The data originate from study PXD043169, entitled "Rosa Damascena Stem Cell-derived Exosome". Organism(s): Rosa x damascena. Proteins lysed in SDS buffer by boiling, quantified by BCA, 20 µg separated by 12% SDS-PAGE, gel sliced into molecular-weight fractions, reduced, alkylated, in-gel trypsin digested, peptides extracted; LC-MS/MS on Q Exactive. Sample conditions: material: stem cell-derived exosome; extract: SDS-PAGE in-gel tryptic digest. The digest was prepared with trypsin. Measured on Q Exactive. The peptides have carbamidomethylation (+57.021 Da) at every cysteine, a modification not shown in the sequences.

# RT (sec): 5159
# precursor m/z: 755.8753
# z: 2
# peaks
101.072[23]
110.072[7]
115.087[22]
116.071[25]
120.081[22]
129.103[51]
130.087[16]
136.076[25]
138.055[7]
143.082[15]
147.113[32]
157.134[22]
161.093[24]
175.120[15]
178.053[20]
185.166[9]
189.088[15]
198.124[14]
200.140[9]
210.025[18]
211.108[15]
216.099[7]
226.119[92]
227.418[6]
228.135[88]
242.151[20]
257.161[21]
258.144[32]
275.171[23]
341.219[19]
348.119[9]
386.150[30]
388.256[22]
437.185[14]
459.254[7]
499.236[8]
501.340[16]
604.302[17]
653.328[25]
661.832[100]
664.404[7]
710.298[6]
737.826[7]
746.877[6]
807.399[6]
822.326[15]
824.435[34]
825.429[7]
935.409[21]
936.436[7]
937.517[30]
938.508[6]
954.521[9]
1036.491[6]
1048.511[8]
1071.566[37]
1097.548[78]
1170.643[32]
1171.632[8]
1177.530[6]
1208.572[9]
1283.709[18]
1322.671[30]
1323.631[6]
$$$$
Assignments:
y1 +K: 147.11
y2 +Q: 275.17
y3 +L: 388.26
y4 +L: 501.34
y5 +Y: 664.40
y6 +C: 824.44
y7 +L: 937.52
y8 +C: 1097.55
y10 +PQ: 1322.67
y10^2+: 661.83
b2 +ST: 189.09
y1-18: 129.10
y1-17: 130.09
y2-18: 257.16
y6-17: 807.40
y9-17: 1208.57
a2: 161.09
a3: 258.14
internal PQC: 386.15
internal LCY: 437.19
internal PQCL: 499.24
internal PQCLCY: 822.33
Imm-Q: 101.07
Imm-Y: 136.08
Hits:
1. STPQCLCYLLQK: 99%
Mods: only the fixed ones; Chemical formula: C65H107N17O20S2; Precursor error: +2.7 ppm; Intensity explained: 49%; Backbone bonds with an ion: 9 of 11; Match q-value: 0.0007; From protein: Putative bifunctional inhibitor/plant lipid transfer protein/seed storage helical (RchiOBHm_Chr5g0049721, A0A2P6QEX3); Position in protein: 78-89; Measured neutral mass: 1509.736 Da